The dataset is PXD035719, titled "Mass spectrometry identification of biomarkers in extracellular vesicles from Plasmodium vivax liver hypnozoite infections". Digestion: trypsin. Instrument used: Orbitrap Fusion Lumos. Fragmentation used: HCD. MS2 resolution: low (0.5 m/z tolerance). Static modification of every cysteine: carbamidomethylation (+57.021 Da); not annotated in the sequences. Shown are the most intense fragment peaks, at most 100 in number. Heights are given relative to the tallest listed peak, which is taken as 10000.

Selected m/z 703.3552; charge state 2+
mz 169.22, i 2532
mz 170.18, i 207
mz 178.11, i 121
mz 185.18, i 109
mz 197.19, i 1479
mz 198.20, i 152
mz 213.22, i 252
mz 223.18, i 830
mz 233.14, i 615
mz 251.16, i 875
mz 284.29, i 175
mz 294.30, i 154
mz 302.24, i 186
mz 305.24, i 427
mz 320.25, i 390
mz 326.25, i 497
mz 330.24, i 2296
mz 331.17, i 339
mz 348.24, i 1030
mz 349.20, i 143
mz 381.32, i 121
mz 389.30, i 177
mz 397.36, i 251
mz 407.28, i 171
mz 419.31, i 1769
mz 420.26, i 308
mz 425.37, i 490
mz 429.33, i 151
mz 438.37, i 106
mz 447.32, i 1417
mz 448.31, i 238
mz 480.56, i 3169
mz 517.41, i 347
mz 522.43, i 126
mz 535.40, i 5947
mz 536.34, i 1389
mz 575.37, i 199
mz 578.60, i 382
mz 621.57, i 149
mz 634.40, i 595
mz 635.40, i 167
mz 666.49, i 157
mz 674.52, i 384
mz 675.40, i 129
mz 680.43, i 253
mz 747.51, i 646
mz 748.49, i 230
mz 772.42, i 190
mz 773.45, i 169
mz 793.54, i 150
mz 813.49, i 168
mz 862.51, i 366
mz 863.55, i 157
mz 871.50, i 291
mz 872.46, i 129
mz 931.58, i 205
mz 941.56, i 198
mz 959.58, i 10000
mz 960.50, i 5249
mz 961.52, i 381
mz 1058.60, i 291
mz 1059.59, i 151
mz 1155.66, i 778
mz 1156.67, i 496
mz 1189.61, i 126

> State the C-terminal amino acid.
Lysine, symbol K.

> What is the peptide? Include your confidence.
1) M[+31.9898]SPVPDLVPGSFK (0.90)

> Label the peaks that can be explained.
294.30 y2; 381.32 y3; 535.40 y5; 634.40 y6; 747.51 y7; 862.51 y8; 959.58 y9; 480.56 y9^2; 1058.60 y10; 1155.66 y11; 578.60 y11^2; 251.16 b2; 348.24 b3; 447.32 b4; 772.42 b7; 871.50 b8; 517.41 y5-18; 233.14 b2-18; 330.24 b3-18; 223.18 a2; 320.25 a3; 419.31 a4; 448.31 b4 isotope; 536.34 y5 isotope; 635.40 y6 isotope; 748.49 y7 isotope; 863.55 y8 isotope; 872.46 b8 isotope; 960.50 y9 isotope; 1059.59 y10 isotope; 1156.67 y11 isotope

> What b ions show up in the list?
b2, b3, b4, b7 and b8.

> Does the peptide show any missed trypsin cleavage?
None were missed.

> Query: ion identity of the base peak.
The signal at m/z 959.58 corresponds to y9, namely the last 9 residues (PDLVPGSFK), charge 1+.